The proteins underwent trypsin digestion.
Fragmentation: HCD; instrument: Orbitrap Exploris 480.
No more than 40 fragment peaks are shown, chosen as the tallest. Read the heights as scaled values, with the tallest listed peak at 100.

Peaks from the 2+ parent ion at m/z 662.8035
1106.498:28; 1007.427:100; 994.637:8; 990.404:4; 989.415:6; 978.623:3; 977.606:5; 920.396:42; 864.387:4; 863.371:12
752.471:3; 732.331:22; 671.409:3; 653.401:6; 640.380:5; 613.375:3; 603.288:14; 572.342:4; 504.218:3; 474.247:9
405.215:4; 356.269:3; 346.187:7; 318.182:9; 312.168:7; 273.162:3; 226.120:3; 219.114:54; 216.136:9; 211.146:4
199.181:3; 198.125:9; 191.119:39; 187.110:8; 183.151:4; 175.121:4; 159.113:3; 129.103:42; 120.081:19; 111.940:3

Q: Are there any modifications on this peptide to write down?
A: No modification to report.

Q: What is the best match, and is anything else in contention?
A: AFVSGMEEQGNR
Confidence in the match: almost certain

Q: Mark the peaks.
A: {"y1+ +R": 175.121, "y3+ +GN": 346.187, "y4+ +Q": 474.247, "y5+ +E": 603.288, "y6+ +E": 732.331, "y7+ +M": 863.371, "y8+ +G": 920.396, "y9+ +S": 1007.427, "y9++": 504.218, "y10+ +V": 1106.498, "b2+ +AF": 219.114, "b3+ +V": 318.182, "b4+ +S": 405.215, "y9-H2O+": 989.415, "y9-NH3+": 990.404, "a2+": 191.119, "int. VS-CO": 159.113, "int. VS": 187.110, "imm. F": 120.081}

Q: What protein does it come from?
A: Two-component system response regulator (C3Y92_00655, A0A4P6HFV8, Solidesulfovibrio carbinolicus), residues 636 to 647.

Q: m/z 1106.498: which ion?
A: m/z 1106.498 represents y10+, namely the last 10 residues (VSGMEEQGNR), charge 1+.